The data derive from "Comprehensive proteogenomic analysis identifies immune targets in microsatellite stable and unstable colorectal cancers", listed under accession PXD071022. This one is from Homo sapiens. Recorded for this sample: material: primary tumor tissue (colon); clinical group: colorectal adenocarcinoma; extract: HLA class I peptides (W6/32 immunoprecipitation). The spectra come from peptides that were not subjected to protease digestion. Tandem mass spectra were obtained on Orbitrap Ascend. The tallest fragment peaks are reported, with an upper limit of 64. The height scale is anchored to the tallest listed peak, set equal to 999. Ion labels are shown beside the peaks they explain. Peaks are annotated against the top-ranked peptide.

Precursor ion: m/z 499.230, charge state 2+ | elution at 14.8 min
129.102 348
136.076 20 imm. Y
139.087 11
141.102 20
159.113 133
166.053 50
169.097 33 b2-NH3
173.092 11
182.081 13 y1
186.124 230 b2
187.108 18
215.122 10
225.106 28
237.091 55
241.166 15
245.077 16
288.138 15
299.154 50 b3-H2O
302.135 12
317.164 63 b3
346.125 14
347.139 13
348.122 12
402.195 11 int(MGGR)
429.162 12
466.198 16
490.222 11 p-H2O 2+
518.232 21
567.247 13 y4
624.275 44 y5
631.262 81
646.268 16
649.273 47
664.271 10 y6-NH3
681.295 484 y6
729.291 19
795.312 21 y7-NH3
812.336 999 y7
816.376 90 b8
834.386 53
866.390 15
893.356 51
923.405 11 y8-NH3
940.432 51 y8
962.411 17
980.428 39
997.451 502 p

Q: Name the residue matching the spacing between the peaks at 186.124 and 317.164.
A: The separation is 131.040, consistent with methionine (M) at residue mass 131.040.

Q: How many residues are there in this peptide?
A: Residues: 9.

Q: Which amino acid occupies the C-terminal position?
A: Tyrosine, symbol Y.

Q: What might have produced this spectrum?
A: GKMGGRNDY (prob. 0.99)

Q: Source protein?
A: TATA-binding protein-associated factor 2N (TAF15, Q92804), residues 575 to 583.

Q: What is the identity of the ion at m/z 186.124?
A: The peak at m/z 186.124 belongs to b2, i.e. the first 2 residues (GK), charge 1+.

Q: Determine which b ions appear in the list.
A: b2, b3 and b8.